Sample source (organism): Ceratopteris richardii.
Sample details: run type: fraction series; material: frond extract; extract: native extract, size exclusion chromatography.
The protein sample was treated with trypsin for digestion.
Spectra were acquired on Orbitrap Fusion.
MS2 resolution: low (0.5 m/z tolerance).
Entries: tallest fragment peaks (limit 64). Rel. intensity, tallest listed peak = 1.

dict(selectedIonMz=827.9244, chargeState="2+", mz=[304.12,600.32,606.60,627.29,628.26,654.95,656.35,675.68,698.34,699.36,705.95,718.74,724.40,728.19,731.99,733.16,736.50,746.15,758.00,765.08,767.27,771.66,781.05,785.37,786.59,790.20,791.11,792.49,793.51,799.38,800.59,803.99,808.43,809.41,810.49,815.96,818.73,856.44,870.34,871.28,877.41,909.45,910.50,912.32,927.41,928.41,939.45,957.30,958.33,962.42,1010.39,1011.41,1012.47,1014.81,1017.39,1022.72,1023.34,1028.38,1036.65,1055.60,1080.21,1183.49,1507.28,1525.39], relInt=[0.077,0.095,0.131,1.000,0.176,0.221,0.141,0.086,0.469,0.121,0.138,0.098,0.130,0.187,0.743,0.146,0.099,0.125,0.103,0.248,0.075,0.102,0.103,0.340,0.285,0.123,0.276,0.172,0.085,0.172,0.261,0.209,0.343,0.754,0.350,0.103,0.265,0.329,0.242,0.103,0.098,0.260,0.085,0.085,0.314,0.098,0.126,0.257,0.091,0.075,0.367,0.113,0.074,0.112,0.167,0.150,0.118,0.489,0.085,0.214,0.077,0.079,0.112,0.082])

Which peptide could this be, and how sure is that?
AEEAAQQAASAPLIER
Match probability: 99%

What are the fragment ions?
304.12	y_2
627.29	y_5
698.34	y_6
785.37	y_7
856.44	y_8
927.41	y_9
1055.60	y_10
1183.49	y_11
792.49	y_15²⁺
600.32	b_6
728.19	b_7
799.38	b_8
870.34	b_9
957.30	b_10
1028.38	b_11
767.27	y_7-H2O
909.45	y_9-H2O
1010.39	b_11-H2O
818.73	parent-H2O²⁺
628.26	y_5+i
699.36	y_6+i
871.28	b_9+i
910.50	y_9-H2O+i
928.41	y_9+i
958.33	b_10+i

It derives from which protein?
Uncharacterized protein (KP509_27G008600, A0A8T2RG56), residues 299 to 314.

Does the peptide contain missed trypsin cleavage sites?
None present.